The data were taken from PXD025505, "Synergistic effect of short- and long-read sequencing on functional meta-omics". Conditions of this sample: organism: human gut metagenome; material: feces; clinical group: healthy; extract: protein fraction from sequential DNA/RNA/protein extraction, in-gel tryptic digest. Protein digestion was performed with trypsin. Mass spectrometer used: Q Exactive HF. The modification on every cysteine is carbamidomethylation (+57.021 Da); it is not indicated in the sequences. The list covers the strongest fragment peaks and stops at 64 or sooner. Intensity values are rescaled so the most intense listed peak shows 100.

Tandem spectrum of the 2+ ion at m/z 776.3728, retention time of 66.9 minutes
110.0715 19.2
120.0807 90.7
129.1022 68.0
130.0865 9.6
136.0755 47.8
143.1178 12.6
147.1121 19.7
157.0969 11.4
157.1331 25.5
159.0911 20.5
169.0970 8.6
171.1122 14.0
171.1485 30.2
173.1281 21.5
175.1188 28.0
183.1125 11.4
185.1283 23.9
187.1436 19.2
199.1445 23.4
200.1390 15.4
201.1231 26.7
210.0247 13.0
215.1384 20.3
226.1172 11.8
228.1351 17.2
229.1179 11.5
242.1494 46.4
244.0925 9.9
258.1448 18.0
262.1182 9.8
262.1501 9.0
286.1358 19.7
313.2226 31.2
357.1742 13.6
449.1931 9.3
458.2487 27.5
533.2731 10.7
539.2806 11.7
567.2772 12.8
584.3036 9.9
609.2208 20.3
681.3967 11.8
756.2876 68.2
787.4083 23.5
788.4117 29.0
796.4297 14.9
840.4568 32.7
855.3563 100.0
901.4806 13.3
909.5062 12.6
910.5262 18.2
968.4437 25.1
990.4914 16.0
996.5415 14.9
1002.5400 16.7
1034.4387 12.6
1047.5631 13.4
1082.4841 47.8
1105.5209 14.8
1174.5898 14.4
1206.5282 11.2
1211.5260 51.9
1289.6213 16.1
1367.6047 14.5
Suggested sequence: LAGVENIVFCCNR, almost certain, 99%
Molecular formula: C65H106N20O20S2
Calculated mass: 1550.7334 Da
Precursor error: -1.5 ppm
Backbone bonds with an ion: 10 of 12
Residues the ladder does not order: L1-A2, C11-N12
Fragment assignments: 175.1188 (y1); 449.1931 (y3); 609.2208 (y4); 756.2876 (y5); 855.3563 (y6); 968.4437 (y7); 1082.4841 (y8); 1211.5260 (y9); 1367.6047 (y11); 185.1283 (b2); 242.1494 (b3); 584.3036 (b6); 567.2772 (b6-NH3); 157.1331 (a2); 228.1351 (internal AGV); 357.1742 (internal ENI); 120.0807 (imm. F)